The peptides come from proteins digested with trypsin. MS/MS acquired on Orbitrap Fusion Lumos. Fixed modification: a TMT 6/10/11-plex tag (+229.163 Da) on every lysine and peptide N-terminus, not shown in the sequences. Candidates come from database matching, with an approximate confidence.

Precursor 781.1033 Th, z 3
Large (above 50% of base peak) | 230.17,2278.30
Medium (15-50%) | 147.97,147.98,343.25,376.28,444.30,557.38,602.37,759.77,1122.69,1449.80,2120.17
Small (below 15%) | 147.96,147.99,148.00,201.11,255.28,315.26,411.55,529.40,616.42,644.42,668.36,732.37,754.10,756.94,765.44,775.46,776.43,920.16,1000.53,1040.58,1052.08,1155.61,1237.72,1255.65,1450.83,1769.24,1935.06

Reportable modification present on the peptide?
Yes. Mods: oxidation on M5.

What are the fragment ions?
376.28 y1
602.37 y3
765.44 y4
1122.69 y5
1237.72 y6
1449.80 y8
343.25 b1
444.30 b2
557.38 b3
644.42 b4
668.36 y7-NH3^2+
1935.06 y13-CH4SO
1040.58 b8-CH4SO
1155.61 b9-CH4SO
315.26 a1
529.40 a3
616.42 a4
759.77 precursor-CH4SO^3+
230.17 whole tag

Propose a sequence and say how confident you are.
LTLSM(ox)TPDDKYPEK, probability 99%